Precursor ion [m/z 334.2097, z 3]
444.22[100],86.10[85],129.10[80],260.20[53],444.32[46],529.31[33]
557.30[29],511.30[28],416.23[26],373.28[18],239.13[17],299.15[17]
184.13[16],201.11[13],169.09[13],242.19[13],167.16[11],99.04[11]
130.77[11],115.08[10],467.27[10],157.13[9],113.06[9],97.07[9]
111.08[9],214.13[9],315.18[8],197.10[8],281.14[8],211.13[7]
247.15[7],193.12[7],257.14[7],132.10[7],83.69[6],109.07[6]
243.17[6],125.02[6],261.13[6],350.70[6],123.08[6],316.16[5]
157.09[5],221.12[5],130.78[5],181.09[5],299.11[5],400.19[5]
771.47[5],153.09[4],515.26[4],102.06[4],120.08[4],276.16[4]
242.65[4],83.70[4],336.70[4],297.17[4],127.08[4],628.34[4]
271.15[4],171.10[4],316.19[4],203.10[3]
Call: GRTELAIKL, high, 99%
Elemental formula: C44H81N13O13
Calculated monoisotopic mass: 999.6077 Da
Precursor error: -0.4 ppm
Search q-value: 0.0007
Protein's organism: Homo sapiens
Order taken from the database: G1-R2
Identified fragments: imm. L/I at 86.10; imm. E at 102.06; y1+ at 132.10; b2-NH3+ at 197.10; b2+ at 214.13; y2-H2O+ at 242.19; y2-NH3+ at 243.17; y2+ at 260.20; b3-H2O+ at 297.17; b3+ at 315.18; y3+ at 373.28; a4+ at 416.23; b4+ at 444.22; y4+ at 444.32; a5+ at 529.31; b5+ at 557.30; b6+ at 628.34

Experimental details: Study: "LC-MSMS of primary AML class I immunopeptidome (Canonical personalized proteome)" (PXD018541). The sample originates from Homo sapiens. Sample conditions: material: xenograft tumor from NSG mouse; clinical group: acute myeloid leukemia; extract: MHC class I peptides. Undigested sample; no protease applied. The experiment used Q Exactive HF as its mass spectrometer.